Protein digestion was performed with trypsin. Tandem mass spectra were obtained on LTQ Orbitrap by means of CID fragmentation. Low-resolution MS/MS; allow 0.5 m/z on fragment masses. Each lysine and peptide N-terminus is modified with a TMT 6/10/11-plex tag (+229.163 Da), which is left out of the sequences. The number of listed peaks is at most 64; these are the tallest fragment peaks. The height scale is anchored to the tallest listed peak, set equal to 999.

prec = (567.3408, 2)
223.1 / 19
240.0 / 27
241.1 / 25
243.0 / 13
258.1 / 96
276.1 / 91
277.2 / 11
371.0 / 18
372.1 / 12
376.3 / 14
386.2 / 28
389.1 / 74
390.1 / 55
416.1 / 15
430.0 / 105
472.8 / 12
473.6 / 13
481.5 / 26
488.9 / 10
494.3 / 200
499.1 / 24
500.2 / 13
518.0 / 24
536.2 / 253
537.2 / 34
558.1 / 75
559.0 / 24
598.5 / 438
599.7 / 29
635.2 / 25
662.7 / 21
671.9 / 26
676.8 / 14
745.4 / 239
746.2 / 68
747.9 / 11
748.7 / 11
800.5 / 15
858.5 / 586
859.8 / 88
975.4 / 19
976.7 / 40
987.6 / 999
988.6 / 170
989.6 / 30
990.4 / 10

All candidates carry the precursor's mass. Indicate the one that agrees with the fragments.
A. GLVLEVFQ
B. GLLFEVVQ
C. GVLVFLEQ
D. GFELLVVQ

C.

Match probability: 0.99
Annotation: 258.1 y2-H2O; 276.1 y2; 386.2 b2; 389.1 y3; 536.2 y4; 537.2 y4 iso1; 598.5 b4; 635.2 y5; 745.4 b5; 746.2 b5 iso1; 858.5 b6; 987.6 b7; 988.6 b7 iso1